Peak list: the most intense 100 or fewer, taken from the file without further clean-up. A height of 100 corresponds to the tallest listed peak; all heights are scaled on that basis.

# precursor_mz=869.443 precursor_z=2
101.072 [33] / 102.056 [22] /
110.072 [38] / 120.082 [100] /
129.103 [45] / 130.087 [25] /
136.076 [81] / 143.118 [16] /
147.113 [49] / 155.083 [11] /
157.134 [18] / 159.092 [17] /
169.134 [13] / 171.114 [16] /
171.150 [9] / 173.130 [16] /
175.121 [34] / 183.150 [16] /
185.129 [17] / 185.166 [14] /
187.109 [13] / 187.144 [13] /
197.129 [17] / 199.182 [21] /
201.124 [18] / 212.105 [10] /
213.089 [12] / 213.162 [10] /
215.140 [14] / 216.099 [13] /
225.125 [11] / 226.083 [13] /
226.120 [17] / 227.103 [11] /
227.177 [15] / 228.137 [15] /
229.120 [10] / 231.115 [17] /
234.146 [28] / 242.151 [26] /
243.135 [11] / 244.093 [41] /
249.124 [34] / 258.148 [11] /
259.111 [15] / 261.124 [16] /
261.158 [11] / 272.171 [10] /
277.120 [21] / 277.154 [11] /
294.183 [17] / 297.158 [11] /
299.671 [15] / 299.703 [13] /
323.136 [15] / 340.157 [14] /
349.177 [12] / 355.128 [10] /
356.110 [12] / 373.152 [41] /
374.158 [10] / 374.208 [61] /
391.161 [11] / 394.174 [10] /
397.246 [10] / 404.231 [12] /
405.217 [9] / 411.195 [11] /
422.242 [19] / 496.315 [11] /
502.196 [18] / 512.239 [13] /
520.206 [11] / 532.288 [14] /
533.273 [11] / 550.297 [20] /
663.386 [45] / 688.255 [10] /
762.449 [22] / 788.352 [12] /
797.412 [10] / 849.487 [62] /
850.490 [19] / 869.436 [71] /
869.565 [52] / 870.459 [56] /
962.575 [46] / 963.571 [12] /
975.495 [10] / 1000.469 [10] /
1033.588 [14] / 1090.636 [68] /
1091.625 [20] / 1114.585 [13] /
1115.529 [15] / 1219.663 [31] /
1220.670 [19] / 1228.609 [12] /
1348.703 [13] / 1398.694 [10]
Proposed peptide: NPQAVLDVLEFYN(deam)SK (prob. 99%)
Modifications: deamidation on N13; Monoisotopic mass: 1736.8621 Da; Matched intensity: 28%; From protein: Serine/threonine-protein kinase PAK 1 (PAK1, Q13153); Protein positions: 120-134; Taxon: Homo sapiens
Ion assignments:
- y1, 147.113
- y2, 234.146
- y3, 349.177
- y4, 512.239
- y6, 788.352
- y9, 1115.529
- y10, 1228.609
- y12, 1398.694
- b2, 212.105
- b3, 340.157
- b4, 411.195
- y1-H2O, 129.103
- y1-NH3, 130.087
- b3-NH3, 323.136
- b4-NH3, 394.174
- parent²⁺, 869.436
- internal PQA, 297.158
- imm. Q, 101.072
- imm. E, 102.056
- imm. F, 120.082
- imm. Y, 136.076

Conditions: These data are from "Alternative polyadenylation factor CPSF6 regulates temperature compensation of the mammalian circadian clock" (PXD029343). Species of origin: Homo sapiens. Conditions of this sample: strain: U-2 OS; material: cells. The digest was prepared with trypsin. Mass spectrometer Q Exactive HF, fragmentation HCD.